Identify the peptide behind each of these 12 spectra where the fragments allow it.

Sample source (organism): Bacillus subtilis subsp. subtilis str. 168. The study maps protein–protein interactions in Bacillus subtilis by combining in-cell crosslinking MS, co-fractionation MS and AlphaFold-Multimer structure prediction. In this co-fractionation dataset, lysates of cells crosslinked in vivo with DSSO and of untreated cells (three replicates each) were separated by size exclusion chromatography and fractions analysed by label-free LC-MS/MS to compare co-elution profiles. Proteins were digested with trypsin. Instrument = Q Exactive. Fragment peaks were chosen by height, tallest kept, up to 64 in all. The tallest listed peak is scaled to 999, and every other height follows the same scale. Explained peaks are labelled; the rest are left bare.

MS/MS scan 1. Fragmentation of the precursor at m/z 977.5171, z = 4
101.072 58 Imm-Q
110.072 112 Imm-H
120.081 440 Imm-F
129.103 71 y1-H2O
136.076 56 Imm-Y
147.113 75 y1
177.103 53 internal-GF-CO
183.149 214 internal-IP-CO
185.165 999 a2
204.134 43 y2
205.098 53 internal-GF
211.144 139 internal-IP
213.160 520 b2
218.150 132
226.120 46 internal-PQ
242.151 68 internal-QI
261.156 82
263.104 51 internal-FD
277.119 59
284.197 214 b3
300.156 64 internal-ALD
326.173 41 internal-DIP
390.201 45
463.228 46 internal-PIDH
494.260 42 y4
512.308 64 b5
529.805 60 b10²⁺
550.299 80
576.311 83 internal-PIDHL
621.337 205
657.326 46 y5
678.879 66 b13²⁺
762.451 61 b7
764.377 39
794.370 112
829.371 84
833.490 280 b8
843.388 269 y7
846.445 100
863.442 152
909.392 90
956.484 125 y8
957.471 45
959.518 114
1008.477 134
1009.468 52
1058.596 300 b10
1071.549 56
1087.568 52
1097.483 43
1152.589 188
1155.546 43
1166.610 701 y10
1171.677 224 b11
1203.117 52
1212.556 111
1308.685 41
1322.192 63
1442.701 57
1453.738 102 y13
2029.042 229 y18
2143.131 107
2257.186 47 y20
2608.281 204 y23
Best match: VIALDLHAPQIQGFFDIPIDHLMGVPILGEYFE(+14.02)GK
Conf.: 85%
Precursor error: -0.9 ppm | Bonds covered: 19 of 34 | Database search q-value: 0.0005 | Neutral mass: 3906.039 Da

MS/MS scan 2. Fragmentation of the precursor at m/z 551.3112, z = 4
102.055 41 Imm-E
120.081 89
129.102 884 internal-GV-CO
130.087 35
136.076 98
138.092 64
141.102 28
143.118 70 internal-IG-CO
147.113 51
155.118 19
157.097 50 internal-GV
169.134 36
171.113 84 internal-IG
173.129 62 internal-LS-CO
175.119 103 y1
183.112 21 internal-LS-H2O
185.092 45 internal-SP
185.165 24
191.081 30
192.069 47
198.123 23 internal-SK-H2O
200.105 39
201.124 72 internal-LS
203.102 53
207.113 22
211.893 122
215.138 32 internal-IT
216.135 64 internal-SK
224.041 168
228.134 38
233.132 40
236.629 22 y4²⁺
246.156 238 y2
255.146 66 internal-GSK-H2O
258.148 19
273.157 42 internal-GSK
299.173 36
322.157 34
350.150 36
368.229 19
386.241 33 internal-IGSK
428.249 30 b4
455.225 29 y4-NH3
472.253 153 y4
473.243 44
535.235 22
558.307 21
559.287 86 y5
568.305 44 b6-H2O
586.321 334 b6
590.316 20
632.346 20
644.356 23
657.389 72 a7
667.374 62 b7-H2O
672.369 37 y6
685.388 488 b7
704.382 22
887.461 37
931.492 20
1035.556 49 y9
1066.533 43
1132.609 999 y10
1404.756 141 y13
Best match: KGEITGVIGSKPPH(+15.99)ILSPEAR
Conf.: 40%
Next best: KGEITGVIGSKPP(+15.99)HILSPEAR (30%)
Too few site-determining ions to place the modification firmly.
Neutral mass: 2201.216 Da

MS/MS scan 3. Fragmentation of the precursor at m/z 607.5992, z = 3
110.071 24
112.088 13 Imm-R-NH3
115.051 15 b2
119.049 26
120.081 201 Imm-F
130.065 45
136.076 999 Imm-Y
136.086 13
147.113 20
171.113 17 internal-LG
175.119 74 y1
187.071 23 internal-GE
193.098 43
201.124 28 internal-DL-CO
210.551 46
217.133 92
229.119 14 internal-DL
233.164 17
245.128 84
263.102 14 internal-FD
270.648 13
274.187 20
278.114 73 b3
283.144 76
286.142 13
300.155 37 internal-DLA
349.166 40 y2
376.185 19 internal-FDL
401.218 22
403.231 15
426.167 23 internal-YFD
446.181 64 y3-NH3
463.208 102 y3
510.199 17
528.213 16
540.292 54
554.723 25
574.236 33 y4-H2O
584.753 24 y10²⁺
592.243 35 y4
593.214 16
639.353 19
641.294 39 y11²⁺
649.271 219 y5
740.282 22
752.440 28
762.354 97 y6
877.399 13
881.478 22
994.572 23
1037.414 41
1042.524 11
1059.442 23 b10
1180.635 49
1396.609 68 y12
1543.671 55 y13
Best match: GGYFDLAPTDLGENC(+71.04)R + a sodium ion in place of a proton (+21.982 Da) (site open)
Conf.: 40%
Neutral mass: 1819.776 Da

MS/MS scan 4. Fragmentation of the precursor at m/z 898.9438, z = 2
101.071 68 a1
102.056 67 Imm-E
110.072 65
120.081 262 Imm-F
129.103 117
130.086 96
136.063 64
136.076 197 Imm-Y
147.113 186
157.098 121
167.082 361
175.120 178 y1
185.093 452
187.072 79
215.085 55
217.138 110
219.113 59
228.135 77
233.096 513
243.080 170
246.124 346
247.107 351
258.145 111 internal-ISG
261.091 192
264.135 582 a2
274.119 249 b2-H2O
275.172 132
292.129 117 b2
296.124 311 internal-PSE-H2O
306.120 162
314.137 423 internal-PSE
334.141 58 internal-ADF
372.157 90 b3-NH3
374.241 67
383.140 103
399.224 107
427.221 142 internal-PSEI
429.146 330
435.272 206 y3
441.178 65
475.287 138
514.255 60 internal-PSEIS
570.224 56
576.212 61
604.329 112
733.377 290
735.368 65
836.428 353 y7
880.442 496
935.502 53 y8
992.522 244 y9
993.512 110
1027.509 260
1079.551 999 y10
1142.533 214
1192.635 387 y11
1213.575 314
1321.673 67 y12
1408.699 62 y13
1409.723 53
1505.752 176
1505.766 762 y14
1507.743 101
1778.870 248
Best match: QYPSEISGVTNADFLR
Conf.: 99%
Precursor error: -0.6 ppm | Bonds covered: 10 of 15 | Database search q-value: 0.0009 | Neutral mass: 1795.873 Da

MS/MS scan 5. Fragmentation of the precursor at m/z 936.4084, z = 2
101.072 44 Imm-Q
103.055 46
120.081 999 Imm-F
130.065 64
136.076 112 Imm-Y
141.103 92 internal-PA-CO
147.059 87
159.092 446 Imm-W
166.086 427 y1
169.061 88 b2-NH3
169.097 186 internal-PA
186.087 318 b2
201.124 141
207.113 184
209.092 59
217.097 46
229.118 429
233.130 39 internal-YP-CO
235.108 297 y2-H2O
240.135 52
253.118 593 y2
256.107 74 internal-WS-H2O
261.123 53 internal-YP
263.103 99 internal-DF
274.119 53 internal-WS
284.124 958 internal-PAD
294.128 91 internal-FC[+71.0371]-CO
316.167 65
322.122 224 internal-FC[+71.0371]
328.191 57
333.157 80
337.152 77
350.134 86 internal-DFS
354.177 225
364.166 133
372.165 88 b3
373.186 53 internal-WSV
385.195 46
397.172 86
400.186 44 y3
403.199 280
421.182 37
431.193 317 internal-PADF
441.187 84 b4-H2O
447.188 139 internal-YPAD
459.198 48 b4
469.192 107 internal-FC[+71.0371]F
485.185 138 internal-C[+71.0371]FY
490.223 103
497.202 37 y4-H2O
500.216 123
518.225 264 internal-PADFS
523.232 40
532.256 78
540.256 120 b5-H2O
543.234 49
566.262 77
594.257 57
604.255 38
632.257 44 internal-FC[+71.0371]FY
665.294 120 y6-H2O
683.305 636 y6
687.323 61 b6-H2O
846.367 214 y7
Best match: GQWSVFC[+71.0371]FYPADFSF
Conf.: 90%
Neutral mass: 1870.802 Da

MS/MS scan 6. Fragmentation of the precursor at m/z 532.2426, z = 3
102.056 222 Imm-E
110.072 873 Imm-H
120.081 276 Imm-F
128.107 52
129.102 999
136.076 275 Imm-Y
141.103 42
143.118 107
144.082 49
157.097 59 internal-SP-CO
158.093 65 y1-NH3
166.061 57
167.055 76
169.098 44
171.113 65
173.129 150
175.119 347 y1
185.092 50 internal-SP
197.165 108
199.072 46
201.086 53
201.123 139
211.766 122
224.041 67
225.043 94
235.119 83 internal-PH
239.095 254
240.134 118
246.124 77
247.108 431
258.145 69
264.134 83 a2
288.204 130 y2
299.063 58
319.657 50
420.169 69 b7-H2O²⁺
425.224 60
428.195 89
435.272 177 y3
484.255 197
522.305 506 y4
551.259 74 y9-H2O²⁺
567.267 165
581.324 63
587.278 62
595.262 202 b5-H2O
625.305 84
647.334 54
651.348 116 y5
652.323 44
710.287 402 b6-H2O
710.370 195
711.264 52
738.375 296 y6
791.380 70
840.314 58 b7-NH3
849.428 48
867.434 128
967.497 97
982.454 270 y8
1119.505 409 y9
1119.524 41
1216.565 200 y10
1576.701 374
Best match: QYSPHDQ(+0.98)SESFLR
Conf.: 99%
Precursor error: +0.0 ppm | Bonds covered: 9 of 12 | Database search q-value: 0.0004 | Neutral mass: 1593.706 Da

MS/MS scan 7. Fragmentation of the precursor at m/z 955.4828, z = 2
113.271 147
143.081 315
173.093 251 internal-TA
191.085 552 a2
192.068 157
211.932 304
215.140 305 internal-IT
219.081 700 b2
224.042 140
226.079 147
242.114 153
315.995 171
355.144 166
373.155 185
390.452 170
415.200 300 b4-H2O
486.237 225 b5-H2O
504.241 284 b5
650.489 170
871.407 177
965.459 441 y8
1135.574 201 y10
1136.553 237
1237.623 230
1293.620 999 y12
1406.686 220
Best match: SMITALGTGIGEDFNLE(+14.02)K
Conf.: 15%
Next best: SMITALGTGIGE(+14.02)DFNLEK (15%); SMITALGTGIGED(+14.02)FNLEK (10%)
Too few site-determining ions to place the modification firmly.
Neutral mass: 1908.951 Da

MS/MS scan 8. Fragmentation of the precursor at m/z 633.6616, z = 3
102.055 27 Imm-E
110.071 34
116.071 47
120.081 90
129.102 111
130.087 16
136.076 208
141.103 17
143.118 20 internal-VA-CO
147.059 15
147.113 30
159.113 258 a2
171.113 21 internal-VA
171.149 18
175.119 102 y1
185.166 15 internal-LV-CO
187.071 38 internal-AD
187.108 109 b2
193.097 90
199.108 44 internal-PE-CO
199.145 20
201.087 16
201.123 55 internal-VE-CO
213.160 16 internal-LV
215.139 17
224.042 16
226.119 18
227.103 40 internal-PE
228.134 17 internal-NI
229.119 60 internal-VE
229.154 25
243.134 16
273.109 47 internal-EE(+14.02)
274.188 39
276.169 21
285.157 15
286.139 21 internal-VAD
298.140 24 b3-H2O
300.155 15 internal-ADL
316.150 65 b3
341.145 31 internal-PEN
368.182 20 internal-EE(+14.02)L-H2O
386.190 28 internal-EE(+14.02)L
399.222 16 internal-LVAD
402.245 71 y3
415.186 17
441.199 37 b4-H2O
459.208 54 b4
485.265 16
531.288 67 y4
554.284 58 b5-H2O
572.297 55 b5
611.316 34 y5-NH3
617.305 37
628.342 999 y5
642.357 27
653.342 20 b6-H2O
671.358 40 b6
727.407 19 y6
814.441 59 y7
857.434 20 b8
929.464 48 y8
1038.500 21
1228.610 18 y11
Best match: SVEE(+14.02)LVADLDSVPENIR
Conf.: 90%
Precursor error: -0.2 ppm | Bonds covered: 13 of 16 | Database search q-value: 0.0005 | Neutral mass: 1897.963 Da

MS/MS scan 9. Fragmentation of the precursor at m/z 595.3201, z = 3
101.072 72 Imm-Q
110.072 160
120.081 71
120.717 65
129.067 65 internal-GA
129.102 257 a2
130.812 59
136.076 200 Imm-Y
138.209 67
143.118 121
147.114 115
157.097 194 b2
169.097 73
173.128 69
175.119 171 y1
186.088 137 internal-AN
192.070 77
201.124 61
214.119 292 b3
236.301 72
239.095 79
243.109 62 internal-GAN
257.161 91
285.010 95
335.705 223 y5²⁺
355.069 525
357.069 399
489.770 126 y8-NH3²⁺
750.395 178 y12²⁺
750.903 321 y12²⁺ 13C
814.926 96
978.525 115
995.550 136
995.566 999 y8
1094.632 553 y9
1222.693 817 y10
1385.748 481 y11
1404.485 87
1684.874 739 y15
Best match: VGGANYQVPVEVRPE(+14.02)R
Conf.: 45%
Next best: VGGANYQVPVEVR(+14.02)PER (35%); VGGANYQVPVE(+14.02)VRPER (10%)
Too few site-determining ions to place the modification firmly.
Neutral mass: 1782.938 Da

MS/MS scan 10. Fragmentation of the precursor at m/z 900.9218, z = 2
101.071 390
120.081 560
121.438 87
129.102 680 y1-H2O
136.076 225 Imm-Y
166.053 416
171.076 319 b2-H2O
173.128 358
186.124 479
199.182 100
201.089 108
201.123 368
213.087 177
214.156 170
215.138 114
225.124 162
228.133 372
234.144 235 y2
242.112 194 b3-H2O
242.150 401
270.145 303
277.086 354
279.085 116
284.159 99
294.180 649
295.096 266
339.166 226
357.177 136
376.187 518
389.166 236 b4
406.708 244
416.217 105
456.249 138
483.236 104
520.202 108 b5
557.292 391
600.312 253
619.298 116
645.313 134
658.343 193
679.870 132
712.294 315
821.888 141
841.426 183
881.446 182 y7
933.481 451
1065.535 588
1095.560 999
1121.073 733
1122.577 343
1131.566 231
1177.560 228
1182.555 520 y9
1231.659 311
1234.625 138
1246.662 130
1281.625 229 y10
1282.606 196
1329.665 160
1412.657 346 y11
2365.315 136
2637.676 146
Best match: TSAEMVDWYE(+14.02)ELVSK
Conf.: 20%
Next best: TSAEMVDWYEE(+14.02)LVSK (20%)
Too few site-determining ions to place the modification firmly.
Neutral mass: 1799.829 Da

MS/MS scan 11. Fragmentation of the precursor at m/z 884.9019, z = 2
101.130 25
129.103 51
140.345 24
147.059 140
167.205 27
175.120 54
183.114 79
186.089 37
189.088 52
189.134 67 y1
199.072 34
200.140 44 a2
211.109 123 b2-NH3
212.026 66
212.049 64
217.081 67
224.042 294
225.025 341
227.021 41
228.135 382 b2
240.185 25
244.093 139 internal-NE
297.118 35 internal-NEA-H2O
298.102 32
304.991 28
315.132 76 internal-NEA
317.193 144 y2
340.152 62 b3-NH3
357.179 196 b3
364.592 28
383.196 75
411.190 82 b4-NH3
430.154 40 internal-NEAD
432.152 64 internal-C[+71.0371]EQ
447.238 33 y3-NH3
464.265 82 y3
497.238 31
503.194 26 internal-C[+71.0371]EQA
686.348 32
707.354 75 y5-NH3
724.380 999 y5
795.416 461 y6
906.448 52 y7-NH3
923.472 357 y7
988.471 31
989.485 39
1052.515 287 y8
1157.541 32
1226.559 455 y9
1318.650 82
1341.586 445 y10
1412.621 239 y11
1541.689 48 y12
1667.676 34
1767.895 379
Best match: LNEADC[+71.0371]EQAPYFQR[+14.0157]
Conf.: 40%
Neutral mass: 1767.789 Da

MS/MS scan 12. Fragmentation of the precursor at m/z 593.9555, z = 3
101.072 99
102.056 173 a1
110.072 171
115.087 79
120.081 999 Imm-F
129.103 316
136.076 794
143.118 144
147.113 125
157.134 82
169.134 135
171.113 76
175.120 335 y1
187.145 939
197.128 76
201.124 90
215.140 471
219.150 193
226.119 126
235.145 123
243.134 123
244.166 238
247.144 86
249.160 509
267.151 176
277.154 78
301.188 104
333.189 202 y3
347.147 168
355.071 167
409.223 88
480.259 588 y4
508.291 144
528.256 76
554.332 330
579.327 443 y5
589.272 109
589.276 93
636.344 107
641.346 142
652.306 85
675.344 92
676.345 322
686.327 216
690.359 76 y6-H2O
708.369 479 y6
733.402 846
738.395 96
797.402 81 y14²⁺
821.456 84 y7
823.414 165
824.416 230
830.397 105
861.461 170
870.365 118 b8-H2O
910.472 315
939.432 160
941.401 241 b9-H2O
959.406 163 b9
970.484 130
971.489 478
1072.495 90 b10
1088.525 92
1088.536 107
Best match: EGN(+0.98)ERAETALEVFASR
Conf.: 75%
Neutral mass: 1778.845 Da